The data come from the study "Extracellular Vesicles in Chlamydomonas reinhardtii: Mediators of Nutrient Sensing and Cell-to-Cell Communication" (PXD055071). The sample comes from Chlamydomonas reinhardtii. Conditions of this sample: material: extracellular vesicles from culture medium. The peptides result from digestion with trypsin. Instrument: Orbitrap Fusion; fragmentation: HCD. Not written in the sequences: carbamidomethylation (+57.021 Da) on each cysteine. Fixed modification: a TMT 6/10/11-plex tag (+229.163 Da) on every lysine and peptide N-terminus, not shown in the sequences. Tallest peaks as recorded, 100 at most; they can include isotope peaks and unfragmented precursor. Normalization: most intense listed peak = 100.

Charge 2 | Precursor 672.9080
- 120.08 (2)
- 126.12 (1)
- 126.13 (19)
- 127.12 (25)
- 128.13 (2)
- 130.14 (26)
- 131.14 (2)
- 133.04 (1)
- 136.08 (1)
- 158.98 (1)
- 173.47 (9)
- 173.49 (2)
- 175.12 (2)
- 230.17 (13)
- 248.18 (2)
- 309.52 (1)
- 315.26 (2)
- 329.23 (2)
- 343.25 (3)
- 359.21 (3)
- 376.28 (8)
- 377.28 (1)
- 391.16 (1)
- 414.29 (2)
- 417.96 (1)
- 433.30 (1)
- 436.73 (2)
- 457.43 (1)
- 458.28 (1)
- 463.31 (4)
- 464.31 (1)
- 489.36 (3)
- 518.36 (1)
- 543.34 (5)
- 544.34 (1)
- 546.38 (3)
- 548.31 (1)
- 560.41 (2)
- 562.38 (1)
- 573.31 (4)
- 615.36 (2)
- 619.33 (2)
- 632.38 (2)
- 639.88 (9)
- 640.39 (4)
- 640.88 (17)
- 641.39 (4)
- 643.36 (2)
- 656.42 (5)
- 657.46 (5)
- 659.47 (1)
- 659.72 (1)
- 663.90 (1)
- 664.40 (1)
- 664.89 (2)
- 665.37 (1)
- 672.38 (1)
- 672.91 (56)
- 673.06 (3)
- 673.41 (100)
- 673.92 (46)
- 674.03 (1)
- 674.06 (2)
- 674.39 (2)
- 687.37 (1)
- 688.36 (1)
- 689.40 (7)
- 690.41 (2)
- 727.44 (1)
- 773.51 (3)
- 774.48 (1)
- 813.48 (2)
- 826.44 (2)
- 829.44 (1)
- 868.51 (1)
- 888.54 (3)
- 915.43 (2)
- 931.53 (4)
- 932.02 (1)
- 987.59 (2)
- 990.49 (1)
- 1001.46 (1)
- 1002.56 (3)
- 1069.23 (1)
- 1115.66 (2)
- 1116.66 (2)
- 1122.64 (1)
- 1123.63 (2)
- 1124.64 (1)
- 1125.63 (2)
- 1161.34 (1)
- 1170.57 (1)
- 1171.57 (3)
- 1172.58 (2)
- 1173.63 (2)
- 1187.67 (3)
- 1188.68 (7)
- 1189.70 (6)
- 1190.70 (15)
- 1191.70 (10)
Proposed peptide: IAELPESK
Probability: 0.90
Modifications: only the fixed ones; Matched intensity: 36%
Ions assigned:
ion	m/z
tag reporter	126.12
tag reporter	126.13
tag reporter	127.12
tag reporter	128.13
tag reporter	130.14
tag reporter	131.14
whole tag	230.17
a1	315.26
b1	343.25
y1	376.28
y1 isotope	377.28
b2	414.29
y2	463.31
y2 isotope	464.31
b3	543.34
b3 isotope	544.34
b4	656.42
precursor-NH3++	664.40
precursor++	672.91
y4	689.40
y4 isotope	690.41
y6	931.53
y7	1002.56